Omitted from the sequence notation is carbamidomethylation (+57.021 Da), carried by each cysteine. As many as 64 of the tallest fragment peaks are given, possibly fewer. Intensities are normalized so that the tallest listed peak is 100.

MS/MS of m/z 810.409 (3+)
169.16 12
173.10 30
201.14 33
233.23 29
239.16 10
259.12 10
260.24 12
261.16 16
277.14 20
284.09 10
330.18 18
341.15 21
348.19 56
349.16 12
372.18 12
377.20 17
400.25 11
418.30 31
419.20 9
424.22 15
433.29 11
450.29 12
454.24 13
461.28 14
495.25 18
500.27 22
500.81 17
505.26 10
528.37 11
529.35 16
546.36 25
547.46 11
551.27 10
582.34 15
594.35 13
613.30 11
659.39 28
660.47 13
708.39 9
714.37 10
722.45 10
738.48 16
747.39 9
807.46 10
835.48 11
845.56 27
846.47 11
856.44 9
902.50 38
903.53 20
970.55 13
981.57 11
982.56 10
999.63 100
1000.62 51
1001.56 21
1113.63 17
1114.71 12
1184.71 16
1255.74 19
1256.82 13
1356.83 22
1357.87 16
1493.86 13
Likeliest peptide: AEM[Oxidation]LYVNVHTAANPGGEIQGTLK - 0.98
Theoretical neutral mass: 2428.2057 Da
Matched intensity: 56%
Cleavages seen: 14 of 22
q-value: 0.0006
Protein's organism: Chlamydomonas reinhardtii
Labelled peaks: y10 (999.63), b3 (348.19), y10 M+1 (1000.62), y9 (902.50), b2 (201.14), y4 (418.30), a2 (173.10), y8 (845.56), y5 (546.36), y14 (1356.83), y13 (1255.74), b3-H2O or y6^2 (330.18), y11 (1113.63), y12 (1184.71), y5-NH3 (529.35), y14 M+1 (1357.87), b4 (461.28), y15 (1493.86), y13 M+1 (1256.82), y2 (260.24), y11 M+1 (1114.71), y5-H2O (528.37), y5 M+1 (547.46), y10-H2O (981.57), y8 M+1 (846.47), a4 (433.29), y4 M+1 (419.20), y15^2 (747.39)

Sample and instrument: Species sampled: Chlamydomonas reinhardtii. Sample conditions: material: cells; genotype: expressing Venus-3xFLAG-tagged chloroplast protein; treatment: anti-FLAG affinity purification; medium: TP medium, air bubbling, 150 umol photons m-2 s-1 light; extract: FLAG pull-down eluate, in-gel tryptic digest. Proteolytic enzyme: trypsin. Note that the instrument was Orbitrap Fusion Lumos. Fragment tolerance: 0.5 m/z.